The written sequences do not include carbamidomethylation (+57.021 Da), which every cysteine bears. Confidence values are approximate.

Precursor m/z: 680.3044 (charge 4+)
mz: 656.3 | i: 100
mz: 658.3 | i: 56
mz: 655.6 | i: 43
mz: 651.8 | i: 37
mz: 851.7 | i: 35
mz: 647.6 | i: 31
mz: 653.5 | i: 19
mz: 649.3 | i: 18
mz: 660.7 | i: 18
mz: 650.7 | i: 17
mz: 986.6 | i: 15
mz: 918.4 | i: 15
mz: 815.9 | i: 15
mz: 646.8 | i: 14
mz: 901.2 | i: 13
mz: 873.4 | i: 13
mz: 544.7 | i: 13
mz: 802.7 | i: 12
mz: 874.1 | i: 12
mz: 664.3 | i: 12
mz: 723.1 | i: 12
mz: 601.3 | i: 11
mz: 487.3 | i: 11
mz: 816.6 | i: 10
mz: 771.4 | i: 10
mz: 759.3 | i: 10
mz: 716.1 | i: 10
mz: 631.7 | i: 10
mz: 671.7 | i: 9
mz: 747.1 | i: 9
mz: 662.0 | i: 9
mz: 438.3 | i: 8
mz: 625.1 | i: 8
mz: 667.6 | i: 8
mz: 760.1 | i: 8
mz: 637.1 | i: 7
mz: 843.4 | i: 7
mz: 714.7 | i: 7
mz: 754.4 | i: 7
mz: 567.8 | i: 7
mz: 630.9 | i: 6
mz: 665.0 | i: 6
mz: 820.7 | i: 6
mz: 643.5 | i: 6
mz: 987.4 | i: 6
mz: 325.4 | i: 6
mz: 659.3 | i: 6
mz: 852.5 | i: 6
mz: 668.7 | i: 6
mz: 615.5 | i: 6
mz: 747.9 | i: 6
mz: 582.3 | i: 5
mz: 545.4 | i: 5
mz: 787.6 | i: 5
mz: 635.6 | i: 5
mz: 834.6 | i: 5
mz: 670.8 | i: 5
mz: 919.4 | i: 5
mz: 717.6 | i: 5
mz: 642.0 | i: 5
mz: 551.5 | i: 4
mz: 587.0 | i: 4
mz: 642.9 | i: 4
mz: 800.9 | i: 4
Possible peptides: {"KRS(+79.97)QS(+79.97)PEDLSGVQEVFQTSGHNK": "90%"}
Modifications: phosphorylation on S3 and phosphorylation on S5
Calculated mass: 2717.1848 Da
Error: +1.4 ppm
Share of listed intensity explained: 51%
Bonds covered: 9 of 22
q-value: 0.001
Taxon: Mus musculus
Precursor neutral mass: 2717.188 Da
Peak labels: 656.3 (p-H3PO4++++) | 658.3 (y18+++) | 851.7 (b14++) | 649.3 (b5-H3PO4+) | 986.6 (y18++) | 918.4 (y8+) | 815.9 (y15++) | 901.2 (b15++) | 873.4 (y16++) | 544.7 (b8++ or y15+++) | 802.7 (b14-H3PO4++) | 664.3 (b11-H2O++) | 723.1 (b12++) | 601.3 (b9++ or b15+++) | 487.3 (b7++) | 771.4 (y7+) | 759.3 (y14++) | 716.1 (y13++) | 747.1 (b5+) | 438.3 (b7-H3PO4++ or y4-NH3+) | 325.4 (b5-H3PO4++) | 747.9 (b5+ iso1) | 919.4 (y8+ iso1)

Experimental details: The sample derives from Mus musculus. Conditions of this sample: material: secondary neurospheres (neural stem cells). enzyme=trypsin. Data acquired on LTQ Orbitrap. The fragment scans are low resolution (about ±0.5 m/z).